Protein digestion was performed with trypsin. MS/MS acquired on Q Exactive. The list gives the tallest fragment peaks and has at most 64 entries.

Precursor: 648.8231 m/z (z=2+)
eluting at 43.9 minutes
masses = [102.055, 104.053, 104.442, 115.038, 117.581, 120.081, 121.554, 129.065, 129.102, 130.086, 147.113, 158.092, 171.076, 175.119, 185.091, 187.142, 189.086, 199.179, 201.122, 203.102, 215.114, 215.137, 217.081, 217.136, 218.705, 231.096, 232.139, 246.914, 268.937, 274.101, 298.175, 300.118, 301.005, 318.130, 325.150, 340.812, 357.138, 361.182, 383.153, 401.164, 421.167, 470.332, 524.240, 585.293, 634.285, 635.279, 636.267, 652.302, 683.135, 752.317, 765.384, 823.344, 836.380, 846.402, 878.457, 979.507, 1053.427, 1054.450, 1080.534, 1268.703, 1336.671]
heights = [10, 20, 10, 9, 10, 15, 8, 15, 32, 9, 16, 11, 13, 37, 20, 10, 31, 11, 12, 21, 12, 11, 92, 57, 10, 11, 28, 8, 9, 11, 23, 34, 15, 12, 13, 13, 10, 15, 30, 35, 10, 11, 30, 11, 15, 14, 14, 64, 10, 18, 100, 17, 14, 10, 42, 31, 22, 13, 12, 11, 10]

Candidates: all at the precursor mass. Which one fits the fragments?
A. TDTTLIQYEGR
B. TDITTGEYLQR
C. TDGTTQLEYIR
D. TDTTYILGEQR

Candidate A. Matching the b and y ions to the spectrum gives 10 for A, 3 for B, 3 for C and 5 for D.

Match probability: 99%
Peak assignments: 175.119 (y1), 232.139 (y2), 361.182 (y3), 524.240 (y4), 652.302 (y5), 765.384 (y6), 878.457 (y7), 979.507 (y8), 217.081 (b2), 318.130 (b3), 158.092 (y1-NH3), 215.114 (y2-NH3), 634.285 (y5-H2O), 635.279 (y5-NH3), 300.118 (b3-H2O), 401.164 (b4-H2O), 189.086 (a2), 185.091 (int TT-H2O), 187.142 (int TL-CO), 203.102 (int TT), 215.137 (int TL), 421.167 (int QYE), 102.055 (imm(E))